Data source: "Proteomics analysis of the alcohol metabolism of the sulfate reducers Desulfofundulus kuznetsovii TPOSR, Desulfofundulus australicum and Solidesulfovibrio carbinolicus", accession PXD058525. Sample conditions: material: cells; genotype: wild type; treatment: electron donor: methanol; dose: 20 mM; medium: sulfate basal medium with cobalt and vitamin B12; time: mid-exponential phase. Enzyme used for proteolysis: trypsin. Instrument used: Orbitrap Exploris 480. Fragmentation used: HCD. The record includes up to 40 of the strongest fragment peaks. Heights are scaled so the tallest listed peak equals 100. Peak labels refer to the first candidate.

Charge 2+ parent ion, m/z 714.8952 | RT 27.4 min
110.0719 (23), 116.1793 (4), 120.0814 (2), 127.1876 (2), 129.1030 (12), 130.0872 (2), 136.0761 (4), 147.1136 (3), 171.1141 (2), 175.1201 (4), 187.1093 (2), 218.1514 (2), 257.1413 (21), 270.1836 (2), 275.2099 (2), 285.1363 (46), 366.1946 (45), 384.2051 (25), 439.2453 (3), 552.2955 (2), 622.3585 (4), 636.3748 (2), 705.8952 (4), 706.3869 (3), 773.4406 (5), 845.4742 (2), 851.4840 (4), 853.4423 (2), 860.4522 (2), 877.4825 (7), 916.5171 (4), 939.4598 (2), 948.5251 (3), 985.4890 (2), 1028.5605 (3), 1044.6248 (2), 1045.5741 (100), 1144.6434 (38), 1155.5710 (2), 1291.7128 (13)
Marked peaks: imm(H) = 110.0719 | imm(F) = 120.0814 | imm(Y) = 136.0761 | y1 = 175.1201 | a2 = 257.1413 | b2 = 285.1363 | b3-H2O = 366.1946 | b3 = 384.2051 | y7++ = 439.2453 | b5 = 552.2955 | y7-NH3 = 860.4522 | y7 = 877.4825 | y8 = 948.5251 | y9 = 1045.5741 | y10 = 1144.6434 | y11 = 1291.7128
Putative IDs:
1) HFVPAPLLYSER: very likely
PTMs: none | Protein match: Uncharacterized protein (C3Y92_15200, A0A4P6HQD7) | Observed mass: 1427.776 Da